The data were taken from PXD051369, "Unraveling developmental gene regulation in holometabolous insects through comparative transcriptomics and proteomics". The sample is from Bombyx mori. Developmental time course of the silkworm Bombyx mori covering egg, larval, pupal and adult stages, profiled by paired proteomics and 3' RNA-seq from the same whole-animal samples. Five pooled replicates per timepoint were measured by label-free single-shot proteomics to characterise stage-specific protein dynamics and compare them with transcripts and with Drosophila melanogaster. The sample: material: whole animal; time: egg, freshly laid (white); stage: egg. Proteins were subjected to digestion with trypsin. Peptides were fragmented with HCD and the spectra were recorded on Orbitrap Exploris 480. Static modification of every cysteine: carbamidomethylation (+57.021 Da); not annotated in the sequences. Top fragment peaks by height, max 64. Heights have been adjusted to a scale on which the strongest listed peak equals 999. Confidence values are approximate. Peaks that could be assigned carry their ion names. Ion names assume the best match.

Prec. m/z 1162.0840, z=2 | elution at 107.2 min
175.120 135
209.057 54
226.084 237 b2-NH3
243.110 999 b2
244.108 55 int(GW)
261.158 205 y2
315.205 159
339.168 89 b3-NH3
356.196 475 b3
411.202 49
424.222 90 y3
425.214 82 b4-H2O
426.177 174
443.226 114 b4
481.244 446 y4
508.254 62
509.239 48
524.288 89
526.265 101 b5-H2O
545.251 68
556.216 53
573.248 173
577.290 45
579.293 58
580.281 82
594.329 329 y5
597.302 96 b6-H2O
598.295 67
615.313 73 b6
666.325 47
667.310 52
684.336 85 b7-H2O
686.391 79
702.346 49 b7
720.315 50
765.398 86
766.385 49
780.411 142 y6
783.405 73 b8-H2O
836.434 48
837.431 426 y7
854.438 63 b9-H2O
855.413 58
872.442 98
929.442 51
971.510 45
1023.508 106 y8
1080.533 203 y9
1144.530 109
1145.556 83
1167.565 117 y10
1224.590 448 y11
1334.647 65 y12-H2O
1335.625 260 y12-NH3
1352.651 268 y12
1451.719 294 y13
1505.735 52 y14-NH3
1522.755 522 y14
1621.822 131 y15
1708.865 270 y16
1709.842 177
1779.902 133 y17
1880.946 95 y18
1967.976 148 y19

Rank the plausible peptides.
NQLSTASVAVQGSGWGWLGYNK
Probability correct: 99%